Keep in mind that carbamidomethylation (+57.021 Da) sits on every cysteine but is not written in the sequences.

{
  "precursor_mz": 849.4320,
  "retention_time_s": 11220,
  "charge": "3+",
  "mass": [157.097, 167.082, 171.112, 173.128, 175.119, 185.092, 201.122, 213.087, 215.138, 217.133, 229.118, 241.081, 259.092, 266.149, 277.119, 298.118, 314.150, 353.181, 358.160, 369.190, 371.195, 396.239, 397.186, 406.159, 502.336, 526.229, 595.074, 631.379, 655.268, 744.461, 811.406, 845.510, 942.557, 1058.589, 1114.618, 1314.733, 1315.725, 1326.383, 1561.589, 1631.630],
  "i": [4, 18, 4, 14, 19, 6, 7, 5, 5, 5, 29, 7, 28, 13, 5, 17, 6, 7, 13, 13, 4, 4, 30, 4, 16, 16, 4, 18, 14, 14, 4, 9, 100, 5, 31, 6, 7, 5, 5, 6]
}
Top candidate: (pyro)-QWVEEFFPSVSLGDPTLETLLR
Chance of being right: 99%
Formula: C119H176N26O36; Theoretical neutral mass: 2545.2741 Da; Precursor error: +0.0 ppm; Share of listed intensity explained: 87%; Bonds covered: 12 of 21; Organism: Homo sapiens; Neutral mass: 2545.274 Da
Annotated peaks:
| m/z | ion |
|---|---|
| 157.097 | internal PS-28 |
| 167.082 | internal PS-18 |
| 171.112 | internal LG |
| 173.128 | internal SL-28 |
| 175.119 | y1 |
| 185.092 | internal PS |
| 201.122 | internal SL |
| 213.087 | internal DP |
| 215.138 | internal TL |
| 229.118 | internal VE |
| 241.081 | internal EE-18 |
| 259.092 | internal EE |
| 277.119 | internal EF |
| 298.118 | b2 |
| 358.160 | internal VEE |
| 369.190 | a3 |
| 371.195 | internal PSVS |
| 397.186 | b3 |
| 406.159 | internal EEF |
| 502.336 | y4 |
| 526.229 | b4 |
| 631.379 | y5 |
| 655.268 | b5 |
| 744.461 | y6 |
| 845.510 | y7 |
| 942.557 | y8 |
| 1114.618 | y10 |
| 1314.733 | y12 |

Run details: Organism(s): Homo sapiens. The peptides come from proteins digested with trypsin. Fragmentation type: HCD.